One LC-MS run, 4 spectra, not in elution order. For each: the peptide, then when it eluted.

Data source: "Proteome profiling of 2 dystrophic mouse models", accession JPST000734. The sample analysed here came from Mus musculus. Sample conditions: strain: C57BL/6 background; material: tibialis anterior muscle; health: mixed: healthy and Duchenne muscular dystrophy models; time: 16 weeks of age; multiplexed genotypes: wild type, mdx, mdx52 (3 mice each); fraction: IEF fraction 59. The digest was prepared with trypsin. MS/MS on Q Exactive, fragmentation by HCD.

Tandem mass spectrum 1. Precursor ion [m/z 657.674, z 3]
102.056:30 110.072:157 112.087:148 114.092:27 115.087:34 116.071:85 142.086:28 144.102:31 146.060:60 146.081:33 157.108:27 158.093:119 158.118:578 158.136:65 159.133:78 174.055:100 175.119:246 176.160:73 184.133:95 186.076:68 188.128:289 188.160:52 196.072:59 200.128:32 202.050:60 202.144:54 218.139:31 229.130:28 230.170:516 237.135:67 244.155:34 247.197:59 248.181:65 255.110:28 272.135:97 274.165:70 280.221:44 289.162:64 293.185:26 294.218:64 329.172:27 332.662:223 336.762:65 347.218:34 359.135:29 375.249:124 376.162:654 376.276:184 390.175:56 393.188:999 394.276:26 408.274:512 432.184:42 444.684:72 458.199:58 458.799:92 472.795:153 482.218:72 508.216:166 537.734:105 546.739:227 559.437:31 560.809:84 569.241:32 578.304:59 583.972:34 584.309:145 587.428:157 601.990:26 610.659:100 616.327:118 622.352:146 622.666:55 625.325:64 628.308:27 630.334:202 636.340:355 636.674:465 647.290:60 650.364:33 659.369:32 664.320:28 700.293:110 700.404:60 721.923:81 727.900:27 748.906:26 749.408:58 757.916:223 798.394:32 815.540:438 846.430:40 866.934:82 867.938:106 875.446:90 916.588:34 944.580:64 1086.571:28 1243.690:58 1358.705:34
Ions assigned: [(102.056, "immonium E"), (112.087, "immonium R-NH3"), (157.108, "y1-H2O"), (158.093, "y1-NH3"), (175.119, "y1"), (230.170, "whole tag"), (294.218, "b1^2"), (332.662, "y4^2"), (376.162, "y2-NH3"), (390.175, "y5^2"), (393.188, "y2"), (408.274, "b3^2"), (432.184, "y6-NH3^2"), (472.795, "b4^2"), (508.216, "y3"), (559.437, "a1"), (587.428, "b1"), (636.340, "p-CH4SO^3"), (636.674, "p-CH4SO^3 iso1"), (647.290, "y4-NH3"), (664.320, "y4"), (815.540, "b3"), (916.588, "a4"), (944.580, "b4"), (1243.690, "b7-CH4SO")]
Interpretation: (tmt)-K(tmt)LDEM(ox)TDRDW(diox)R
Chance of being right: 90%
RT: 23.7 min

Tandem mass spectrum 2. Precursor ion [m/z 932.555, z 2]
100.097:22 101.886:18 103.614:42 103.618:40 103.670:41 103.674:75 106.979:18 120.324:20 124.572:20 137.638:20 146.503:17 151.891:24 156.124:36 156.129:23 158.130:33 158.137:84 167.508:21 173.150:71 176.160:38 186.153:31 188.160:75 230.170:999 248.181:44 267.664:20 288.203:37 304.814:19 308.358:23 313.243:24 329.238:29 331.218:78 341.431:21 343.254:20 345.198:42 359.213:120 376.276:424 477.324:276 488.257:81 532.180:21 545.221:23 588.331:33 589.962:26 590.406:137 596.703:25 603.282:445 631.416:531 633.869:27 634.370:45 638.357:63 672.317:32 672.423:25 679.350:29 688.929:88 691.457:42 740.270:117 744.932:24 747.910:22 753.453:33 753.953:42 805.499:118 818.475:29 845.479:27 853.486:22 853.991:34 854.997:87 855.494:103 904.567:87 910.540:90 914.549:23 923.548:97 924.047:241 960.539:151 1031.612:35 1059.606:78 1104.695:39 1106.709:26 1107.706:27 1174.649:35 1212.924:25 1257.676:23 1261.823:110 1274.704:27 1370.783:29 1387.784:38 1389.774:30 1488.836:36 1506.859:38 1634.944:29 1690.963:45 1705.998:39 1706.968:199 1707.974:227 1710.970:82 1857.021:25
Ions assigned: [(230.170, "whole tag"), (331.218, "a1"), (359.213, "b1"), (376.276, "y1"), (477.324, "y2"), (488.257, "b2"), (590.406, "y3"), (603.282, "b3"), (631.416, "y7^2"), (672.423, "int. K(tmt)VNT"), (688.929, "y8^2"), (691.457, "y4"), (753.453, "y9^2"), (753.953, "y9^2 iso1"), (805.499, "y5"), (904.567, "y6"), (923.548, "p-H2O^2"), (924.047, "p-NH3^2"), (960.539, "b4"), (1031.612, "a5"), (1059.606, "b5"), (1257.676, "b7-NH3"), (1261.823, "y7"), (1274.704, "b7"), (1387.784, "b8"), (1488.836, "b9")]
Interpretation: (tmt)-EEDK(tmt)VNTLTK(tmt)
Chance of being right: 99%
RT: 31.8 min

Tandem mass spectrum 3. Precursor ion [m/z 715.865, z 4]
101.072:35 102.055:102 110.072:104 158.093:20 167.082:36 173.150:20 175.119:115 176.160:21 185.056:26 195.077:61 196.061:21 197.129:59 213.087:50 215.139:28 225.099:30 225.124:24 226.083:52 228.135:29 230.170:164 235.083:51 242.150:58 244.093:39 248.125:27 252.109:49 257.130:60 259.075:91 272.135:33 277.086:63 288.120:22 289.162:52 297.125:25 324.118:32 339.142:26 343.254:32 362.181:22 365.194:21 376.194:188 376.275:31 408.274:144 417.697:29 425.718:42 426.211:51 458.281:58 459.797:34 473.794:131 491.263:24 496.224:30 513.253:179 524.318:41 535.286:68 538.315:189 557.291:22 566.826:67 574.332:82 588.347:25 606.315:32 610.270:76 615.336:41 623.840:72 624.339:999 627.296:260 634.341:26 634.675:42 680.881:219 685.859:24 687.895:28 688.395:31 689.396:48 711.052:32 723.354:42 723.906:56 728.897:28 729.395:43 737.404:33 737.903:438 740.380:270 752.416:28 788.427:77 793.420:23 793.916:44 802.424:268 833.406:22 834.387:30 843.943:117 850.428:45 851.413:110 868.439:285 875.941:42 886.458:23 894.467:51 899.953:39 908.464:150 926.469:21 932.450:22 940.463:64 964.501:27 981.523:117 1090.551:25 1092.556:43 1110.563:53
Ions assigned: [(101.072, "immonium Q"), (102.055, "immonium E"), (110.072, "immonium H"), (158.093, "y1-NH3"), (175.119, "y1"), (225.099, "int. HS"), (226.083, "int. NE-H2O"), (228.135, "int. LN"), (230.170, "whole tag"), (242.150, "int. IQ"), (244.093, "int. NE"), (248.125, "y4-H2O^2"), (252.109, "int. NH"), (257.130, "y4^2"), (259.075, "int. EM(ox)-H2O"), (272.135, "y2-NH3"), (277.086, "int. EM(ox)"), (289.162, "y2"), (339.142, "int. NHS"), (362.181, "y6-NH3^2"), (365.194, "int. LNH"), (376.194, "y3"), (408.274, "b2^2"), (425.718, "y7-H2O^2"), (426.211, "y7-NH3^2"), (458.281, "b1"), (473.794, "b3^2"), (491.263, "y8^2"), (496.224, "y4-NH3"), (513.253, "y4"), (535.286, "b9^3"), (538.315, "b4^2"), (566.826, "b5^2"), (610.270, "y5-NH3"), (615.336, "b6-H2O^2"), (624.339, "b6^2"), (627.296, "y5"), (680.881, "b7^2"), (723.354, "y6-NH3"), (728.897, "b8-H2O^2"), (729.395, "b8-NH3^2"), (737.903, "b8^2"), (740.380, "y6"), (793.420, "b9-H2O^2"), (793.916, "b9-NH3^2"), (802.424, "b9^2"), (850.428, "y7-H2O"), (851.413, "y7-NH3"), (868.439, "y7"), (875.941, "b10^2"), (940.463, "b11^2"), (964.501, "y8-NH3"), (981.523, "y8"), (1092.556, "y9-H2O"), (1110.563, "y9")]
Interpretation: (tmt)-K(succ)K(tmt)MEGDLNEM(ox)EIQLNHSNR
Chance of being right: 90%
RT: 34.9 min

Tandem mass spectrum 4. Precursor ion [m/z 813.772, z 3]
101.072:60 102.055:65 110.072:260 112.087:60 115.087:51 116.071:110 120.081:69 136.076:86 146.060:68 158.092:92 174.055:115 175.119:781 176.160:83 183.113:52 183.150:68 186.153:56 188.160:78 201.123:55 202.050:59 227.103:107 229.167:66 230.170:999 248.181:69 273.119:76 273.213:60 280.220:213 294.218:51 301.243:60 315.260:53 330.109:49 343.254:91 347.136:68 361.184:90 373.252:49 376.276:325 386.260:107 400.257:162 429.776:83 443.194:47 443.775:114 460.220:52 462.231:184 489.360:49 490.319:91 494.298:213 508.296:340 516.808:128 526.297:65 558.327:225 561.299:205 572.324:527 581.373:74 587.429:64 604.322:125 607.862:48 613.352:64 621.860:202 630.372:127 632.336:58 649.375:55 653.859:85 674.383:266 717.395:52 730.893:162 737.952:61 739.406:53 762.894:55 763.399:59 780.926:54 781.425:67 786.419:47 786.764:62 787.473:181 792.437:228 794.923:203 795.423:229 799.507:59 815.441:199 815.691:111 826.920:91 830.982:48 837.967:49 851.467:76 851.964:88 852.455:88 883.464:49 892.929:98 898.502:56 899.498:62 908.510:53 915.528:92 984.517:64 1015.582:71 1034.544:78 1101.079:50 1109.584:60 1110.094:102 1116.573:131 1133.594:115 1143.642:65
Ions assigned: [(101.072, "immonium Q"), (102.055, "immonium E"), (112.087, "immonium R-NH3"), (158.092, "y1-NH3"), (175.119, "y1"), (230.170, "whole tag"), (273.119, "y2-NH3"), (294.218, "b1^2"), (361.184, "y3"), (460.220, "int. W(diox)QL"), (462.231, "y4"), (561.299, "y5"), (587.429, "b1"), (604.322, "b6^2"), (653.859, "b7^2"), (674.383, "y6"), (762.894, "b8^2"), (763.399, "b8^2 iso1"), (787.473, "y7"), (792.437, "p-CH4SO^3"), (799.507, "b3-CH4SO"), (826.920, "b9^2"), (883.464, "b10^2"), (898.502, "y8-NH3"), (899.498, "y8-NH3 iso1"), (915.528, "y8"), (1015.582, "b5-CH4SO"), (1116.573, "y9-NH3"), (1133.594, "y9"), (1143.642, "b6-CH4SO")]
Interpretation: (tmt)-K(tmt)M(ox)ESEQVW(diox)QLLVTADR
Chance of being right: 90%
RT: 48.7 min